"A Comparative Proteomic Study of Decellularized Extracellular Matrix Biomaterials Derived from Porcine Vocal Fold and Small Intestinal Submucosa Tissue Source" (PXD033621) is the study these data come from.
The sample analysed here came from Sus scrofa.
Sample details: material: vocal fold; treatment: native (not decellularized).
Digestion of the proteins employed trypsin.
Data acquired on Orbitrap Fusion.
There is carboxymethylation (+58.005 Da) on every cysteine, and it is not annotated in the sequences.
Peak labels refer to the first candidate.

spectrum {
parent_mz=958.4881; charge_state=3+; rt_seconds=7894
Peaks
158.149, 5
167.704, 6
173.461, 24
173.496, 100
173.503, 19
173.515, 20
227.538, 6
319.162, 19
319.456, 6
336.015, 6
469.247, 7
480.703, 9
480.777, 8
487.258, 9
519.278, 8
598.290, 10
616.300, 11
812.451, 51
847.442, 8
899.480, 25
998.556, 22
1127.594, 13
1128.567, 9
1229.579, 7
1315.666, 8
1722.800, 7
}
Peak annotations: 319.162 y3 | 519.278 y5 | 812.451 y8 | 899.480 y9 | 998.556 y10 | 1127.594 y11 | 487.258 b4 | 616.300 b5 | 1315.666 b12 | 469.247 b4-H2O | 598.290 b5-H2O
Plausible peptides:
1. EPLFEPVTSLDSFGNLEVSPPVTVN[Deamidated]GK (fairly confident, 85%)
2. anything else (doubtful, 15%)
PTMs: deamidation on N25 | Chemical formula: C130H201N29O44 | Theoretical neutral mass: 2872.4382 Da | Matched intensity: 43% | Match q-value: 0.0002